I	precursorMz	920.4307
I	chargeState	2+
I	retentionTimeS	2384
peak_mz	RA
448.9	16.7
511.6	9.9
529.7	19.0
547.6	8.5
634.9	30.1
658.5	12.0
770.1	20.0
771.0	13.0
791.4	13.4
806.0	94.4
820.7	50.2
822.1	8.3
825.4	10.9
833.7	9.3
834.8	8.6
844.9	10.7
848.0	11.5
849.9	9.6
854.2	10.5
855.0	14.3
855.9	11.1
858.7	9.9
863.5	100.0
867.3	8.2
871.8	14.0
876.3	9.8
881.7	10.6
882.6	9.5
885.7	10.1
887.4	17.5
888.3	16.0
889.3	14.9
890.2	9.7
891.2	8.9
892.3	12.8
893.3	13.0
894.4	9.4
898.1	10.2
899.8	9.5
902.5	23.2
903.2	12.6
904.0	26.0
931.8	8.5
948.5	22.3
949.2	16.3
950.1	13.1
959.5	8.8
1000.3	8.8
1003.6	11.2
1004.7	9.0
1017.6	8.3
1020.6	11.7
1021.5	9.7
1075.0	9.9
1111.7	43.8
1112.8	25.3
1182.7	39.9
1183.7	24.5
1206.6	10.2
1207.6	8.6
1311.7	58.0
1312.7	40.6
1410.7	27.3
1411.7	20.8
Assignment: DGEKVEAYQWSVSEGR - 0.99
Precursor error: +1.8 ppm
Matched intensity: 33%
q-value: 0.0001
Protein match: Phospholipase A-2-activating protein (PLAA, Q9Y263)
Residues: 358-373
Taxon: Homo sapiens
Neutral mass: 1838.847 Da
Identified fragments:
658.5 → b_6
770.1 → y_13++
948.5 → y_8
1003.6 → b_9-NH3
1004.7 → b_9-NH3 iso1
1020.6 → b_9
1021.5 → b_9 iso1
1111.7 → y_9
1112.8 → y_9 iso1
1182.7 → y_10
1183.7 → y_10 iso1
1206.6 → b_10
1207.6 → b_10 iso1
1311.7 → y_11
1312.7 → y_11 iso1
1410.7 → y_12
1411.7 → y_12 iso1

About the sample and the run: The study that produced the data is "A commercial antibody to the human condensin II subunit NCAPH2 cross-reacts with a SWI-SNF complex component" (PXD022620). Derived from Homo sapiens. Sample details: extract: on-bead tryptic digest of immunoprecipitate; method: Orbitrap Fusion Lumos, 50 cm C18 column. Protease for the digest: trypsin. Fragmented by CID. MS2 resolution: low (0.5 m/z tolerance).